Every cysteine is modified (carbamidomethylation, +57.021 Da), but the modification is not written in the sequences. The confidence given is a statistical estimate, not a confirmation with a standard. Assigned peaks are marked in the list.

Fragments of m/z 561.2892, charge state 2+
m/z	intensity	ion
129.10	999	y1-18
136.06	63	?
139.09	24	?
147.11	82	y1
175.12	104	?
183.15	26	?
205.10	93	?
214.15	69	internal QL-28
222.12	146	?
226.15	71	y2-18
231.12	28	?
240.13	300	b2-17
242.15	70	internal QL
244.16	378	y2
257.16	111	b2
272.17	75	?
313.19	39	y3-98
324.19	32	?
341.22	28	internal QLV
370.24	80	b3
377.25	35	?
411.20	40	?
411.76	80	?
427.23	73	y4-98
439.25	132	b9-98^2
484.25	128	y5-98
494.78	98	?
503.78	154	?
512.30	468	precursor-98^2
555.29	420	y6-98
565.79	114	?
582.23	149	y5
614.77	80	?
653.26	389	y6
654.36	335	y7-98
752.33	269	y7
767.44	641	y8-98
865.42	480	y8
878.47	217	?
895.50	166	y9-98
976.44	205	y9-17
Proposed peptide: KQLVAGNS[Phospho]PK
Probability: 0.99
Also possible: none in contention
Formula: C45H81N14O17P
Mass error: -0.3 ppm
Protein: Ribosomal RNA processing protein 36 homolog (RRP36, Q96EU6)
Taxon: Homo sapiens
Residues whose order the peaks leave open: K1-Q2, G6-S8

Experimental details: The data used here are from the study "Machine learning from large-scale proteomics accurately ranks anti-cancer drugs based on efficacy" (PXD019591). Organism of origin: Homo sapiens. Conditions of this sample: material: cancer cell line. Peptides were produced with trypsin as the protease. Note that the instrument was Q Exactive Plus.